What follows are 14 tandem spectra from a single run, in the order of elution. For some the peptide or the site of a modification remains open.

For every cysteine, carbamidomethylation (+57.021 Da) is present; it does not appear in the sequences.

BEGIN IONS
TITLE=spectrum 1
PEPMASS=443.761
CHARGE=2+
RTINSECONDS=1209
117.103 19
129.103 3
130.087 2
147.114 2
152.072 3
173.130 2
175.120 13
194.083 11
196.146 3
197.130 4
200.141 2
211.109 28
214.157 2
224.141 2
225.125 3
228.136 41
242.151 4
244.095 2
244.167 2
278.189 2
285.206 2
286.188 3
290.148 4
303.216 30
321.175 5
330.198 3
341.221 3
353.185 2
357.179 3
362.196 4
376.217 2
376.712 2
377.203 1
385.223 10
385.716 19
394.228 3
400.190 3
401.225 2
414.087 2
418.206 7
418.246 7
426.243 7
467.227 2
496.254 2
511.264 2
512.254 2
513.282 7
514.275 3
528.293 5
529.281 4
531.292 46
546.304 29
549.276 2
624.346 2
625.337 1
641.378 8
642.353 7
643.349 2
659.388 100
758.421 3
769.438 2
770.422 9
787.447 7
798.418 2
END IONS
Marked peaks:
y1 +K: 147.114
y2 +R: 303.216
y3 +D: 418.246
y4 +Q: 546.304
y5 +L: 659.388
y5 2+: 330.198
y6 +Q: 787.447
y6 2+: 394.228
b2 +VQ: 228.136
b3 +L: 341.221
y1-H2O: 129.103
y1-NH3: 130.087
y2-H2O: 285.206
y2-NH3: 286.188
y4-H2O: 528.293
y4-NH3: 529.281
y5-H2O: 641.378
y6-H2O: 769.438
y6-NH3: 770.422
y6-H2O 2+: 385.223
y6-NH3 2+: 385.716
b2-NH3: 211.109
b6-NH3 2+: 362.196
a2: 200.141
internal-QL-CO: 214.157
internal-QL: 242.151
internal-QD: 244.095
internal-LQD: 357.179
internal-LQDR: 513.282
ID: VQLQDRK
Confidence: 99%
Not ruled out: none

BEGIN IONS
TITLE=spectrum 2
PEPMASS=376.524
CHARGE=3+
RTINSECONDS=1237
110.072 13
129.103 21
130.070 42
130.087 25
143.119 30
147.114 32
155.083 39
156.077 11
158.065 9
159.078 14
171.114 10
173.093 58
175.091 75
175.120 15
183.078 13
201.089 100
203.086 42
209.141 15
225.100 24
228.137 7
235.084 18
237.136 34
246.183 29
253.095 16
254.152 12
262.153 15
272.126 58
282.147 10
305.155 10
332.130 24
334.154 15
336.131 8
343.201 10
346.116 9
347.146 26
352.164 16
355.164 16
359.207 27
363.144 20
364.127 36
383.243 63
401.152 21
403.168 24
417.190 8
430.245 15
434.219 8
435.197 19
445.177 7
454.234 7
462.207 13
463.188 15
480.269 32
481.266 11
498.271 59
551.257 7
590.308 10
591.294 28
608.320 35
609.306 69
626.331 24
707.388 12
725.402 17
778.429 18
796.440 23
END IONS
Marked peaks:
y1 +K: 147.114
y2 +V: 246.183
y3 +H: 383.243
y4 +N[+0.9840]: 498.271
y5 +Q: 626.331
y6 +V: 725.402
y7 +A: 796.440
b2 +MA: 203.086
b3 +E: 332.130
b4 +A: 403.168
y1-H2O: 129.103
y1-NH3: 130.087
y5-NH3: 609.306
y5-NH3 2+: 305.155
y8-H2O 2+: 454.234
a2: 175.091
internal-AEA: 272.126
internal-N[+0.9840]HV: 352.164
imm H: 110.072
ID: MAEAVQN[+0.9840]HVK
Confidence: 99%
Not ruled out: none

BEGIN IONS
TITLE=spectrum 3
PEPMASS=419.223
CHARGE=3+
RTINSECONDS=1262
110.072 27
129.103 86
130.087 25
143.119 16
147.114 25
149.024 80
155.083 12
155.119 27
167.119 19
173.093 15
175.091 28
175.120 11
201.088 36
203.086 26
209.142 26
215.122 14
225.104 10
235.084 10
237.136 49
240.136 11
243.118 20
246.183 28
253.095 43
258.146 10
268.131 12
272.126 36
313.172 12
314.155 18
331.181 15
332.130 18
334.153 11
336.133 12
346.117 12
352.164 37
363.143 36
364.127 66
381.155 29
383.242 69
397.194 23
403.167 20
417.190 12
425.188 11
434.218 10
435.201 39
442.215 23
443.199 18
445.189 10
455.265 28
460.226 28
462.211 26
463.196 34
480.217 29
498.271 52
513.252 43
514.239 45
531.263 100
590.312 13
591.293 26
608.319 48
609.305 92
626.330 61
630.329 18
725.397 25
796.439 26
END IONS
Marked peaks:
y1 +K: 147.114
y2 +V: 246.183
y3 +H: 383.242
y4 +N[+0.9840]: 498.271
y5 +Q: 626.330
y6 +V: 725.397
y7 +A: 796.439
b3 +KMA: 331.181
b4 +E: 460.226
b5 +A: 531.263
b6 +V: 630.329
y1-H2O: 129.103
y1-NH3: 130.087
y5-NH3: 609.305
b2-NH3: 243.118
b3-H2O: 313.172
b3-NH3: 314.155
b4-H2O: 442.215
b4-NH3: 443.199
b5-H2O: 513.252
b5-NH3: 514.239
internal-AE-CO: 173.093
internal-MA-CO: 175.091
internal-AE: 201.088
internal-MA: 203.086
internal-HV-CO: 209.142
internal-HV: 237.136
internal-N[+0.9840]H: 253.095
internal-AEA: 272.126
internal-MAE: 332.130
internal-N[+0.9840]HV: 352.164
internal-QN[+0.9840]H: 381.155
internal-MAEA: 403.167
imm H: 110.072
ID: KMAEAVQN[+0.9840]HVK
Confidence: 99%
Not ruled out: none

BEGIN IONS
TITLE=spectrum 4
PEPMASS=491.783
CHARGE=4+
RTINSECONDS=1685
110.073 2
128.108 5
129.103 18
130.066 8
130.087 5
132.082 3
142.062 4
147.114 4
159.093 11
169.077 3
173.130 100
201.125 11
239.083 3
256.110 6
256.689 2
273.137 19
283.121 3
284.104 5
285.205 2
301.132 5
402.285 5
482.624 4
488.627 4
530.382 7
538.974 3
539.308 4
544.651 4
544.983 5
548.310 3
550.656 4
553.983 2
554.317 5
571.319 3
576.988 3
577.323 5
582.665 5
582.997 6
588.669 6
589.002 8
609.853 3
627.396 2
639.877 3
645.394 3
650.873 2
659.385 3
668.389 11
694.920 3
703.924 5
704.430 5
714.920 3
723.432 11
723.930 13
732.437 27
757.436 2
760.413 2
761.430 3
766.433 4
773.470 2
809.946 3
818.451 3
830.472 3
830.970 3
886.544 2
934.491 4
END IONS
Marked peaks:
y1 +K: 147.114
y4 +RKV: 530.382
y6 +QD: 773.470
y11 2+: 703.924
y12 2+ +G: 732.437
y12 3+: 488.627
y13 3+ +W: 550.656
y14 3+ +N: 588.669
b2 +SL: 201.125
y1-H2O: 129.103
y1-NH3: 130.087
y5-H2O: 627.396
y11-H2O 2+: 694.920
y12-H2O 2+: 723.432
y12-NH3 2+: 723.930
a2: 173.130
internal-NW-CO: 273.137
internal-RK: 285.205
internal-NW: 301.132
imm H: 110.073
imm W: 159.093
y14 3+ iso1: 589.002
y11 2+ iso1: 704.430
ID: SLNWGHRVQLQDRKVK
Confidence: 99%
Not ruled out: none

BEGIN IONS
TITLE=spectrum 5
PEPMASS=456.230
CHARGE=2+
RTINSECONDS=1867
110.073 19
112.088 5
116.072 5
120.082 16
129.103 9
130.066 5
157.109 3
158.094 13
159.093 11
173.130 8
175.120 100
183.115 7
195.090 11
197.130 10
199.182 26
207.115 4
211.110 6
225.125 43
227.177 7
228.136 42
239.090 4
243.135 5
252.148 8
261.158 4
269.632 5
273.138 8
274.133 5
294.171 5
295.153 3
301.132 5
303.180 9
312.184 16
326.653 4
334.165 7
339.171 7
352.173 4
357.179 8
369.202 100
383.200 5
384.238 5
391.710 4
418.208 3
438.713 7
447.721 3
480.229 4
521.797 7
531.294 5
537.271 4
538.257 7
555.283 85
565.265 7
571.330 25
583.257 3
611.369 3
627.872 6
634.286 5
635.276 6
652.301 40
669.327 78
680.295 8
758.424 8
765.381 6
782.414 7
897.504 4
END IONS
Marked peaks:
y1 +R: 175.120
y2 +H: 312.184
y3 +G: 369.202
y4 +W: 555.283
y5 +N: 669.327
y6 +L: 782.414
y6 2+: 391.710
b2 +[+42.0106]-SL: 243.135
b3 +N: 357.179
y1-H2O: 157.109
y1-NH3: 158.094
y2-H2O: 294.171
y2-NH3: 295.153
y3-NH3: 352.173
y4-H2O: 537.271
y4-NH3: 538.257
y4-NH3 2+: 269.632
y5-NH3: 652.301
y5-NH3 2+: 326.653
y6-NH3: 765.381
y6-NH3 2+: 383.200
b2-H2O: 225.125
b3-H2O: 339.171
b5-NH3: 583.257
p-NH3 2+: 447.721
internal-GH: 195.090
internal-LN: 228.136
internal-NW-CO: 273.138
internal-NW: 301.132
imm H: 110.073
imm R-NH3: 112.088
imm W: 159.093
ID: [+42.0106]-SLNWGHR
Confidence: 99%
Not ruled out: none

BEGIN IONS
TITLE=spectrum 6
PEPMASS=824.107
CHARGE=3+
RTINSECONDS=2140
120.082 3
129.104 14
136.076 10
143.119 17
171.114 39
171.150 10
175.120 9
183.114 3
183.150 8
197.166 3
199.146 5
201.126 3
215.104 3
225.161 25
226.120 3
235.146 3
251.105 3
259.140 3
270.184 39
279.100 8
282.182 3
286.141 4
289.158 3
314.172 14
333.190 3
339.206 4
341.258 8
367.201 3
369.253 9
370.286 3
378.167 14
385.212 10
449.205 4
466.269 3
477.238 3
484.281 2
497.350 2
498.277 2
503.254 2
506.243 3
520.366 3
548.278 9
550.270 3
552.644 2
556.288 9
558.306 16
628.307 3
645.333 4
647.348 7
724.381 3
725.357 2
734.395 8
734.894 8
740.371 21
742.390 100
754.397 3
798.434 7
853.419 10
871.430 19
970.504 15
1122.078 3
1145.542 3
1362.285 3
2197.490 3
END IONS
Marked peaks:
y1 +R: 175.120
y3 +GT: 333.190
y5 +PQ: 558.306
y6 +S: 645.333
y7 +P: 742.390
y8 +E: 871.430
y9 +V: 970.504
y2-NH3: 259.140
y6-NH3: 628.307
y6-H2O 2+: 314.172
y7-H2O: 724.381
y7-NH3: 725.357
y8-H2O: 853.419
y9-NH3 2+: 477.238
internal-VAV: 270.184
internal-VAVV: 369.253
internal-VDY: 378.167
internal-AVVD: 385.212
imm Y: 136.076
ID: EAAQLGRKVAVVDYVEPSPQGTR
Confidence: 80%
Not ruled out: EAALQGRKVAVVDYVEPSPQGTR 10%

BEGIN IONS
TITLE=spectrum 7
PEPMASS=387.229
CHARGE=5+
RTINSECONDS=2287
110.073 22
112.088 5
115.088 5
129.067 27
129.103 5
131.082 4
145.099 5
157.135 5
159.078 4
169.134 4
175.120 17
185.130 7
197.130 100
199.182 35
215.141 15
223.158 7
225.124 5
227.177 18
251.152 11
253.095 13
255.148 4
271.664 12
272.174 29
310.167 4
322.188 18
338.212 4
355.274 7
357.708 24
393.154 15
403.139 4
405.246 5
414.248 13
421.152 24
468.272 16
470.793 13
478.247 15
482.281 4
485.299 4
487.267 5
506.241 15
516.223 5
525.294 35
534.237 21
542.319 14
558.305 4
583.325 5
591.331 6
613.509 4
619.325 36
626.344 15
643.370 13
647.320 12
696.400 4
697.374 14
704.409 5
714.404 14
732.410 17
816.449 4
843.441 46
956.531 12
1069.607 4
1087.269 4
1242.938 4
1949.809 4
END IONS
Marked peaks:
y1 +R: 175.120
y2 +P: 272.174
y4 +GR: 485.299
y5 +G: 542.319
y5 2+: 271.664
y6 +T: 643.370
y6 2+: 322.188
y7 +A: 714.404
y7 2+: 357.708
y8 2+ +I: 414.248
y9 2+ +I: 470.793
y14 2+: 732.410
y2-NH3: 255.148
y4-NH3: 468.272
y5-NH3: 525.294
y6-NH3: 626.344
y7-H2O: 696.400
y7-NH3: 697.374
y8-H2O 2+: 405.246
b2-H2O: 225.124
b3-H2O: 338.212
a2: 215.141
imm H: 110.073
imm R-NH3: 112.088
ID: EILLSADHIIIATGGRPR
Confidence: 99%
Not ruled out: none

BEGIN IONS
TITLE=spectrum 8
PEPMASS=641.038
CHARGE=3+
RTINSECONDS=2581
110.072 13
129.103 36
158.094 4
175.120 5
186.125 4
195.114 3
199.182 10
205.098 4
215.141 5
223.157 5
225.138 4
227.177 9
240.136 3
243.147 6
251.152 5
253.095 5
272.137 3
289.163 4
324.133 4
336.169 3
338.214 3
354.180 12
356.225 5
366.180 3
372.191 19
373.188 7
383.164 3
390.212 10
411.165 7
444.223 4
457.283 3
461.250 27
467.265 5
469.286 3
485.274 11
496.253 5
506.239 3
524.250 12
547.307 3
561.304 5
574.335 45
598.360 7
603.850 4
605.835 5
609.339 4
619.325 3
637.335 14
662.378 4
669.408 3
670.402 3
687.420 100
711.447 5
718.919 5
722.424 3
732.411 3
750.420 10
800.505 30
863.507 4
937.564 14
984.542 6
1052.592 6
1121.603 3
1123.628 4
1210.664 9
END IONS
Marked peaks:
y1 +R: 175.120
y3 +GG: 289.163
y4 +T: 390.212
y5 +A: 461.250
y6 +I: 574.335
y7 +I: 687.420
y8 +I: 800.505
y9 +H: 937.564
y9 2+: 469.286
y10 +D: 1052.592
y11 +A: 1123.628
y12 +S: 1210.664
y12 2+: 605.835
y13 2+ +L: 662.378
y14 2+ +L: 718.919
b3 +GGK: 243.147
b4 +E: 372.191
b5 +I: 485.274
b6 +L: 598.360
b7 +L: 711.447
b7 2+: 356.225
b10 +SAD: 984.542
b11 +H: 1121.603
b11 2+: 561.304
y1-NH3: 158.094
y3-NH3: 272.137
y4-NH3: 373.188
y5-NH3: 444.223
y7-H2O: 669.408
b3-H2O: 225.138
b4-H2O: 354.180
b5-H2O: 467.265
b12-NH3 2+: 609.339
b14-NH3 2+: 722.424
a5: 457.283
internal-GK: 186.125
internal-IL-CO: 199.182
internal-HI-CO: 223.157
internal-IL: 227.177
internal-HI: 251.152
internal-DH: 253.095
internal-ADH: 324.133
internal-DHI: 366.180
internal-SADH: 411.165
imm H: 110.072
ID: GGKEILLSADHIIIATGGR
Confidence: 99%
Not ruled out: none

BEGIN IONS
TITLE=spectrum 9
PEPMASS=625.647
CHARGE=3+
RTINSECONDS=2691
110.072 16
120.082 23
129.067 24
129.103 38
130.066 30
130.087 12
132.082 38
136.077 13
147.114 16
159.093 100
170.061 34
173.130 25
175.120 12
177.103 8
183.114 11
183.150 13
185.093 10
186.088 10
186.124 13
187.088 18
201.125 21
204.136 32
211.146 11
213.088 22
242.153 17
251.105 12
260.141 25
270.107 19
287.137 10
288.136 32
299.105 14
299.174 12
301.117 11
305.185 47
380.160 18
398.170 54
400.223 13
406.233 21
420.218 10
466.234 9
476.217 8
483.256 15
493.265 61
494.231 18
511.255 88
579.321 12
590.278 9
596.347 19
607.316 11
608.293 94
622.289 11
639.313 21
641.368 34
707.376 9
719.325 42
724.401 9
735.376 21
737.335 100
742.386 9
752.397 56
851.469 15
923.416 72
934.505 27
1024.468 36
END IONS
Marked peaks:
y1 +K: 147.114
y2 +G: 204.136
y3 +T: 305.185
y4 +T: 406.233
y5 +S: 493.265
y6 +D: 608.293
y7 +E: 737.335
y8 +W: 923.416
y9 +T: 1024.468
b2 +LP: 211.146
b5 +DGQ: 511.255
b7 +LQ: 752.397
b8 +V: 851.469
y1-H2O: 129.103
y1-NH3: 130.087
y2-H2O: 186.124
y6-H2O: 590.278
y7-H2O: 719.325
b5-NH3: 494.231
b6-NH3: 607.316
b7-NH3: 735.376
b9-H2O: 934.505
a2: 183.150
a5: 483.256
a7: 724.401
internal-VT-CO: 173.130
internal-VT-H2O: 183.114
internal-PD-CO: 185.093
internal-GQ: 186.088
internal-VT: 201.125
internal-PD: 213.088
internal-QL: 242.153
internal-TW-CO: 260.141
internal-TW: 288.136
internal-GQL: 299.174
internal-DGQ: 301.117
internal-PDGQ: 398.170
internal-PDGQLQ: 639.313
imm W: 159.093
ID: LPDGQLQVTWEDSTTGK
Confidence: 99%
Not ruled out: none

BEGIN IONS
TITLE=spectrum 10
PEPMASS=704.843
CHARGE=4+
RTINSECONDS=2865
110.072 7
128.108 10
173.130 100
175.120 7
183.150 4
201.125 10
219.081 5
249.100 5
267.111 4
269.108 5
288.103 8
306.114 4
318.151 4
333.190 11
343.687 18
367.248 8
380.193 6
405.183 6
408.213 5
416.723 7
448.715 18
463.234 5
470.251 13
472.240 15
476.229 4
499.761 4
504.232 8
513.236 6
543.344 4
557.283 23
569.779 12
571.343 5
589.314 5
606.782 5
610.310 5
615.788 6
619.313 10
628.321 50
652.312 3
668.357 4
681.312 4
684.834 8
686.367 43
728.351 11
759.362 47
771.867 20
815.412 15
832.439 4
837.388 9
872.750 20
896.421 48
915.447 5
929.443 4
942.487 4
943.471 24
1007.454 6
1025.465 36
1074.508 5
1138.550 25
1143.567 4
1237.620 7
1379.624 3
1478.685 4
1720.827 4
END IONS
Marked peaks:
y1 +R: 175.120
y3 +GT: 333.190
y4 +H: 470.251
y5 +S: 557.283
y6 +A: 628.321
y7 +M: 759.362
y8 +H: 896.421
y8 2+: 448.715
y9 +E: 1025.465
y9 2+: 513.236
y10 +I: 1138.550
y10 2+: 569.779
y11 +V: 1237.620
y11 2+: 619.313
y12 2+ +M: 684.834
y13 2+ +S: 728.351
y14 2+ +S: 771.867
y15 2+ +M: 837.388
y23 3+: 872.750
b2 +SI: 201.125
y6-H2O: 610.310
y9-H2O: 1007.454
y9-H2O 2+: 504.232
a2: 173.130
internal-MS: 219.081
internal-EH-H2O: 249.100
internal-EH: 267.111
internal-HM: 269.108
internal-MSS-H2O: 288.103
internal-MSS: 306.114
internal-SMV: 318.151
internal-PLR: 367.248
internal-IEH: 380.193
internal-SSMV: 405.183
internal-RGFD: 476.229
internal-PLRGF: 571.343
internal-PLRGFD: 686.367
imm H: 110.072
ID: SIPLRGFDQ[+0.9840]QMSSMVIEHMASHGTR
Confidence: 45%
Not ruled out: SIPLRGFDQQ[+0.9840]MSSMVIEHMASHGTR 45%

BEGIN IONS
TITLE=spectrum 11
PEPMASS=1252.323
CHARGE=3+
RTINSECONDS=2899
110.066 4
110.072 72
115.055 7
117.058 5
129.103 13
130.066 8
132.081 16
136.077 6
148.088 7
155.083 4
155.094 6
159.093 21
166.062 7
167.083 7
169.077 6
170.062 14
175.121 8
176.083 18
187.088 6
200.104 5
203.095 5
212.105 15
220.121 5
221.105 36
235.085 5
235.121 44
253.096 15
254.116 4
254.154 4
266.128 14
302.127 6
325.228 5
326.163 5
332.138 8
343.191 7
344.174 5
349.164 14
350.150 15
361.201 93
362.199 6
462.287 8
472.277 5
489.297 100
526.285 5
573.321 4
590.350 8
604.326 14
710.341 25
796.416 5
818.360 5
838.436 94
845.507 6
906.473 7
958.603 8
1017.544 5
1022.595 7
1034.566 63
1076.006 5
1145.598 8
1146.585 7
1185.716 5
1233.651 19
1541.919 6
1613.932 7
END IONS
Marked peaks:
y3 +WRK: 489.297
y4 +D: 604.326
y6 +PH: 838.436
y8 +PV: 1034.566
y10 +AQ: 1233.651
b4: 526.285
b7 +QAA: 796.416
b9 +LL: 1022.595
y1-H2O: 129.103
y3-NH3: 472.277
y8-NH3: 1017.544
y9-NH3: 1145.598
b3-CH4SO: 325.228
b4-CH4SO: 462.287
b5-CH4SO: 590.350
b8-CH4SO: 845.507
b12-CH4SO: 1185.716
internal-QA: 200.104
internal-PN: 212.105
internal-PH: 235.121
internal-HD: 253.096
internal-HQ: 266.128
internal-WR: 343.191
internal-PHD: 350.150
imm H: 110.072
imm Y: 136.077
imm W: 159.093
ID: KLM[+15.9949]HQAALLGGLIQDAPNYGWEVAQPVPHDWRK
Confidence: 90%
Not ruled out: none

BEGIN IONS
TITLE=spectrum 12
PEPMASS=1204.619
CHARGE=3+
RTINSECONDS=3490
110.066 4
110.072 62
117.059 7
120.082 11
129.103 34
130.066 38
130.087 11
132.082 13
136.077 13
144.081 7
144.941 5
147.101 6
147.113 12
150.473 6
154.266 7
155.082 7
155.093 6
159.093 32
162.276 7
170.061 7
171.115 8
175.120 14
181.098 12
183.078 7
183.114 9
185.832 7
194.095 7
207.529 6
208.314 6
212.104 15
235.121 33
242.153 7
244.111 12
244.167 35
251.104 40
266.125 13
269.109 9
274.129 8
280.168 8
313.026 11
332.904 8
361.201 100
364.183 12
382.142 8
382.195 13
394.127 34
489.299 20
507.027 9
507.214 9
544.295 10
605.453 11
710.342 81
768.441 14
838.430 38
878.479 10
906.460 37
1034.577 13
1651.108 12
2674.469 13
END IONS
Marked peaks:
y1 +R: 175.120
y2 +W: 361.201
y5 +PHD: 710.342
y7 +PV: 906.460
b7-NH3 2+: 382.195
imm H: 110.072
imm Y: 136.077
imm W: 159.093
ID: KLMHQAALLGGLIQDAPN[+0.9840]YGWEVAQPVPHDWR
Confidence: 15%
Not ruled out: KLMHQAALLGGLIQ[+0.9840]DAPNYGWEVAQPVPHDWR 15%; KLMHQAALLGGLIQDAPNYGWEVAQ[+0.9840]PVPHDWR 15%; KLMHQ[+0.9840]AALLGGLIQDAPNYGWEVAQPVPHDWR 15%

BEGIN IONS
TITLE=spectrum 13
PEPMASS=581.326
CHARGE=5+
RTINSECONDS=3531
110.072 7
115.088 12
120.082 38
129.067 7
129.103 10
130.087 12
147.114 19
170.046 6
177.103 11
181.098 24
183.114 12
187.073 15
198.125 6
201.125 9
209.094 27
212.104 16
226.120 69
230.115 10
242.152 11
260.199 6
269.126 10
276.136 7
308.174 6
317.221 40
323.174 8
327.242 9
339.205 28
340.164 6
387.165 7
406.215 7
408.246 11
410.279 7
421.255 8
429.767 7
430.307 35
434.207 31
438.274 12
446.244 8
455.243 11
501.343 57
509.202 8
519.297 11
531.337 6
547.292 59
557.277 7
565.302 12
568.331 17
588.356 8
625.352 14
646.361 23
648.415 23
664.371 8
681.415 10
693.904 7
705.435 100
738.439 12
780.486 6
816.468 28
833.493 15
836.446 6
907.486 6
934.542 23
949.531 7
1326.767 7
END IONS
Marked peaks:
y1 +K: 147.114
y2 +I: 260.199
y3 +G: 317.221
y4 +L: 430.307
y5 +A: 501.343
y6 +F: 648.415
y7 +G: 705.435
y8 +Q: 833.493
y9 +T: 934.542
b5: 565.302
b6 +V: 664.371
y1-H2O: 129.103
y1-NH3: 130.087
b2-H2O: 209.094
b4-H2O: 434.207
b5-H2O: 547.292
b6-H2O: 646.361
b8-H2O: 816.468
b12-H2O: 1326.767
internal-AG: 129.067
internal-VT-H2O: 183.114
internal-GE: 187.073
internal-PQ-CO: 198.125
internal-VT: 201.125
internal-PN: 212.104
internal-PQ: 226.120
internal-TQ: 230.115
internal-QL: 242.152
internal-GPN: 269.126
internal-GFA: 276.136
internal-GLH: 308.174
internal-PPQ: 323.174
internal-PQL: 339.205
internal-GPNA: 340.164
internal-LGLH: 421.255
internal-PQLV: 438.274
internal-GLHF: 455.243
imm H: 110.072
imm F: 120.082
ID: EPPQLVLGLHFLGPNAGEVTQGFALGIK
Confidence: 90%
Not ruled out: none

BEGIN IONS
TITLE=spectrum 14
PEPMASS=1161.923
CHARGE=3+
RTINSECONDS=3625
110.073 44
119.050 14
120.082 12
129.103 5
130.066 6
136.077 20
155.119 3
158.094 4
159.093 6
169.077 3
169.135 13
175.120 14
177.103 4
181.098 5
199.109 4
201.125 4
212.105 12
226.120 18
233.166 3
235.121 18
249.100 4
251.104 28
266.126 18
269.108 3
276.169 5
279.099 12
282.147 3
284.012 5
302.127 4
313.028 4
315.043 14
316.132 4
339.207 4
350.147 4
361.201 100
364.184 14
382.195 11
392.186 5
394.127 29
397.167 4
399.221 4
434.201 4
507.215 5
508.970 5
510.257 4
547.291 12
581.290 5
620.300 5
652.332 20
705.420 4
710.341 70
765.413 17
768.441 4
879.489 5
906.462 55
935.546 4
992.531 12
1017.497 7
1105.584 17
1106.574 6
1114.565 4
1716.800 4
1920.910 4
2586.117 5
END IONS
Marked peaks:
y1 +R: 175.120
y2 +W: 361.201
y5 +PHD: 710.341
y7 +PV: 906.462
b3 +LMH: 382.195
b4 +Q: 510.257
b5 +A: 581.290
b6 +A: 652.332
b7 +L: 765.413
b10 +LGG: 992.531
y1-NH3: 158.094
y8-NH3: 1017.497
b3-H2O: 364.184
b5-H2O 2+: 282.147
internal-QP: 226.120
internal-PH: 235.121
internal-N[+0.9840]Y-CO: 251.104
internal-HQ: 266.126
internal-MH: 269.108
internal-N[+0.9840]Y: 279.099
internal-WE: 316.132
internal-PHD: 350.147
internal-MHQ: 397.167
imm H: 110.073
imm Y: 136.077
imm W: 159.093
ID: LMHQAALLGGLIQDAPN[+0.9840]YGWEVAQPVPHDWR
Confidence: 30%
Not ruled out: LMHQAALLGGLIQ[+0.9840]DAPNYGWEVAQPVPHDWR 25%; LMHQAALLGGLIQDAPNYGWEVAQPVPHDWR via the M+1 peak 20%; LMHQAALLGGLIQDAPNYGWEVAQ[+0.9840]PVPHDWR 10%

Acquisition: The sample comes from Homo sapiens. Digested with trypsin. Tandem mass spectra were obtained by HCD.